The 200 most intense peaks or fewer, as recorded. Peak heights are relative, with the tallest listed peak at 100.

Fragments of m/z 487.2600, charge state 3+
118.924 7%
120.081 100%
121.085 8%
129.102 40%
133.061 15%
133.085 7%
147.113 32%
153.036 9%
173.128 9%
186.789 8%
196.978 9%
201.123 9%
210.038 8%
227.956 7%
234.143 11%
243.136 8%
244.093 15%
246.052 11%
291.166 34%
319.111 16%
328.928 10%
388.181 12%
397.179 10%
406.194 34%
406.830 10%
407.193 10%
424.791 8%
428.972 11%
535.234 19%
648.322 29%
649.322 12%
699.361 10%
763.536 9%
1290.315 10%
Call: ATNEVLAILEN[Deamidated]GSK (firm)
Modified residues: deamidation on N11 | Formula: C62H106N16O24 | Calculated monoisotopic mass: 1458.7566 Da | Error: +1.1 ppm | Explained intensity: 44% | Bond coverage: 7 of 13
What each peak is:
129.102  y1-H2O
406.194  y4
291.166  y3
147.113  y1
648.322  y6
535.234  y5
649.322  y6 isotope
388.181  y4-H2O
234.143  y2
699.361  b7
407.193  y4 isotope

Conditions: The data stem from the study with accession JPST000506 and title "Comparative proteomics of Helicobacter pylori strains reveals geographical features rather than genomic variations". Experimental condition: organism: Helicobacter pylori. The proteins underwent trypsin digestion.